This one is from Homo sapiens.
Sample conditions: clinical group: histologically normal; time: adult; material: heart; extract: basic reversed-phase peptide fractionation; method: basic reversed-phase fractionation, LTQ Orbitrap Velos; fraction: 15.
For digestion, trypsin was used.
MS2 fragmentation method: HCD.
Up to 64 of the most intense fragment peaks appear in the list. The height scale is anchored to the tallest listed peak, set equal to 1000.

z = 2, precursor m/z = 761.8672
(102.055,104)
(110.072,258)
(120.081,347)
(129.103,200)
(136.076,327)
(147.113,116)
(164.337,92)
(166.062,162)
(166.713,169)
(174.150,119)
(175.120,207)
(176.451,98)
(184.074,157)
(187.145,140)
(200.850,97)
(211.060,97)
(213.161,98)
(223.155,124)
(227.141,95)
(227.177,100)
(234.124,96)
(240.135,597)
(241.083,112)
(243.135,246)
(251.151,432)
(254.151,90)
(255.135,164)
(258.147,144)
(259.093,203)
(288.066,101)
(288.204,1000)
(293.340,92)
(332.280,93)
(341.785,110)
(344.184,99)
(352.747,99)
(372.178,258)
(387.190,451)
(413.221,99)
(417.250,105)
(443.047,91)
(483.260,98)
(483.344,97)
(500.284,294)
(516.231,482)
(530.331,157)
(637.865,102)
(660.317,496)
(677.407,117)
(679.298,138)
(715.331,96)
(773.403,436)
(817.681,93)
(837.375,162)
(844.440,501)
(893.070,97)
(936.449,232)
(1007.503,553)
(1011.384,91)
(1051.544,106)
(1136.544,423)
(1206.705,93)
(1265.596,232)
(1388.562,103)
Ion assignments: 175.12: y1 +R, 288.20: y2 +L, 500.28: y4 +PD, 660.32: y5 +C[Carbamidomethyl], 773.40: y6 +I, 844.44: y7 +A, 1007.50: y8 +Y, 1136.54: y9 +E, 1265.60: y10 +E, 258.15: b2 +[Carbamyl]-TI, 387.19: b3 +E, 516.23: b4 +E, 679.30: b5 +Y, 483.26: y4-NH3, 240.14: b2-H2O, 241.08: int(EE-H2O), 243.14: int(IE), 259.09: int(EE), 372.18: int(IEE), 102.06: imm(E), 136.08: imm(Y)
Best hit: [Carbamyl]-TIEEYAIC[Carbamidomethyl]PDLR
Reliability: 0.99
Modified residues: carbamylation on the N-terminus and carbamidomethylation on C8; Chemical formula: C65H103N17O23S; Monoisotopic mass: 1521.7133 Da; Precursor error: +4.3 ppm; Explained intensity: 56%; Source protein: Phosphoglucomutase-like protein 5 (PGM5, Q15124); Neutral mass: 1521.720 Da; Order not fixed by the main ion series: T1-I2, P9-D10